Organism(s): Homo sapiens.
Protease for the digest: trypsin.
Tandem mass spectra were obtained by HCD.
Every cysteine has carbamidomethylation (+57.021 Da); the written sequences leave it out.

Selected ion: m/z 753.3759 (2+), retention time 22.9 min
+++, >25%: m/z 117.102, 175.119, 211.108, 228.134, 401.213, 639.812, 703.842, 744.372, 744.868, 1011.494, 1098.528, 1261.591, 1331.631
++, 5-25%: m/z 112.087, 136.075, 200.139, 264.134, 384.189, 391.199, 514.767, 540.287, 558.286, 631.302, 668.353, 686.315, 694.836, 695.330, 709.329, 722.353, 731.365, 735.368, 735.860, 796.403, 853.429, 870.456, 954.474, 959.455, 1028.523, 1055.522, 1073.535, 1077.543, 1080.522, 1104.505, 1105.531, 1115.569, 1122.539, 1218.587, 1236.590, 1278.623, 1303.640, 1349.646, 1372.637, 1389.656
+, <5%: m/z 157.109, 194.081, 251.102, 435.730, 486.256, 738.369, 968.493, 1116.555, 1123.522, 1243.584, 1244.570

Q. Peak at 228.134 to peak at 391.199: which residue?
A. The distance between the peaks is 163.065, which fits the residue mass of tyrosine (Y), 163.063.

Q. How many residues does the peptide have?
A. The peptide is 13 residues long.

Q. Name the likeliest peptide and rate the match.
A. {"VQYSGTGQQRPER": "firm"}

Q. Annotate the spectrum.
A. y1 at 175.119; y3 at 401.213; y7 at 870.456; y7 2+ at 435.730; y8 2+ at 486.256; y9 at 1028.523; y9 2+ at 514.767; y10 at 1115.569; y10 2+ at 558.286; y11 at 1278.623; y11 2+ at 639.812; y12 2+ at 703.842; b2 at 228.134; b3 at 391.199; b10 at 1105.531; b12 at 1331.631; y1-H2O at 157.109; y3-NH3 at 384.189; y4-NH3 at 540.287; y5-NH3 at 668.353; y6-NH3 at 796.403; y7-NH3 at 853.429; y8-NH3 at 954.474; y9-NH3 at 1011.494; y10-NH3 at 1098.528; y11-NH3 at 1261.591; y11-NH3 2+ at 631.302; y12-NH3 at 1389.656; y12-H2O 2+ at 694.836; y12-NH3 2+ at 695.330; b2-NH3 at 211.108; a2 at 200.139; a10 at 1077.543; a12 at 1303.640; p-H2O 2+ at 744.372; p-NH3 2+ at 744.868; int(YS) at 251.102; immonium R-NH3 at 112.087; immonium Y at 136.075

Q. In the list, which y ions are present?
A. y1, y3, y7, y8, y9, y10, y11 and y12.

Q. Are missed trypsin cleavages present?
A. It has none.